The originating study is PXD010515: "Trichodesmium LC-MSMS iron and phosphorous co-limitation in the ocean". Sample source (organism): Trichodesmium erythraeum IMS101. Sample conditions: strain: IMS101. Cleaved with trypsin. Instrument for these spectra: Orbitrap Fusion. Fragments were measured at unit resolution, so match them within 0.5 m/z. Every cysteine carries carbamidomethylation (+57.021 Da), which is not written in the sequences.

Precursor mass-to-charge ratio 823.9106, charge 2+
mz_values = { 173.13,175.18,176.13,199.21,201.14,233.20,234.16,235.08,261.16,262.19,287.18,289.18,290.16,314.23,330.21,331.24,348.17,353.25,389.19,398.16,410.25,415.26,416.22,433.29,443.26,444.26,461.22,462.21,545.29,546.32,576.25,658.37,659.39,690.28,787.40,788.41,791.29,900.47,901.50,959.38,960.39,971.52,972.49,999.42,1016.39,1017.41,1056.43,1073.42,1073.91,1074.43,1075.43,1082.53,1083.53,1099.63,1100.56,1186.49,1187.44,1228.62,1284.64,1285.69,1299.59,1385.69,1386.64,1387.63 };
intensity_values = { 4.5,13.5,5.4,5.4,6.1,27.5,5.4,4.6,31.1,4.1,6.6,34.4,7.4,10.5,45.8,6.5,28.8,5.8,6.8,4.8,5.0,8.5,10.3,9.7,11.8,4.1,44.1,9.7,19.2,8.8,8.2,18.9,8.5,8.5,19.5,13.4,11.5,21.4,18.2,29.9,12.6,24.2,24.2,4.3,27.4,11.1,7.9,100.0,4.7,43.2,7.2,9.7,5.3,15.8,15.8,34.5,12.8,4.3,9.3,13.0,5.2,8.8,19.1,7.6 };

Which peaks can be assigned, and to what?
y1 at 175.18, a2 at 233.20, b2 at 261.16, y2 at 289.18, b3-H2O at 330.21, b3 at 348.17, a4 at 433.29, b4-H2O at 443.26, b4-H2O iso1 at 444.26, y4 or b4 at 461.22, y5 at 576.25, y6 at 690.28, y7 at 791.29, y9 at 959.38, y9 iso1 at 960.39, y10-NH3 at 999.42, y10 at 1016.39, y10 iso1 at 1017.41, y11-NH3 at 1056.43, y11 at 1073.42, y12 at 1186.49, y12 iso1 at 1187.44, y13 at 1299.59, y14 at 1386.64, y14 iso1 at 1387.63

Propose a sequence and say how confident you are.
{"IFSLLGGPATNDGDNR": 0.99}

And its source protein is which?
Phycobilisome linker polypeptide (Tery_0999, Q117E7), residues 181 to 196.